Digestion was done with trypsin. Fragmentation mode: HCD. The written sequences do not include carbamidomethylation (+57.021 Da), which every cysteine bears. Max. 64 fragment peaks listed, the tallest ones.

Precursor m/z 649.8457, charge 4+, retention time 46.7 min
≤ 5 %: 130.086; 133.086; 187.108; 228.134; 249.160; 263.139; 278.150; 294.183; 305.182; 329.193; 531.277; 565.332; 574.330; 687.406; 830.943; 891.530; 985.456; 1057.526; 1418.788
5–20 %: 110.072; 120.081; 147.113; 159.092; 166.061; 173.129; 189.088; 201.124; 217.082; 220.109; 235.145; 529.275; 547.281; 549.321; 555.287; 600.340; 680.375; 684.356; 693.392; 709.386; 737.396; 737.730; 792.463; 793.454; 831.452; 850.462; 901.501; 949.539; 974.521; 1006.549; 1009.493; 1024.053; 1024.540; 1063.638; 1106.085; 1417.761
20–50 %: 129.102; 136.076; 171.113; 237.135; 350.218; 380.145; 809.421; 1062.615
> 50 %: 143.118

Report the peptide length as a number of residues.
Residue count: 24.

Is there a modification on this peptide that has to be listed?
No, nothing to report.

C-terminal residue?
Lysine (K).

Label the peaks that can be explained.
147.113,y1 +K
294.183,y2 +F
693.392,y6
792.463,y7 +V
891.530,y8 +V
1006.549,y9 +D
1417.761,y13
709.386,y13++
830.943,y15++ +KD
974.521,y18++ +SSI
1024.053,y19++ +V
737.396,y20+++ +Y
809.421,y22+++ +SE
171.113,b2 +AV
129.102,y1-H2O
130.086,y1-NH3
143.118,a2
173.129,int SI-CO
187.108,int VS
189.088,int SE-CO
201.124,int SI
217.082,int SE
228.134,int NL
235.145,int YV-CO
263.139,int YV
380.145,int SEY
120.081,imm(F)
136.076,imm(Y)
737.730,y20+++ 13C

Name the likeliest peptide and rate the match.
AVSEYVSSIKDPSNLDVVGKDVFK
Conf.: 99%

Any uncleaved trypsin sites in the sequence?
2: after K10 and K20.

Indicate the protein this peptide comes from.
Constitutive coactivator of PPAR-gamma-like protein 2 (FAM120C, Q9NX05), residues 360 to 383.

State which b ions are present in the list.
b2.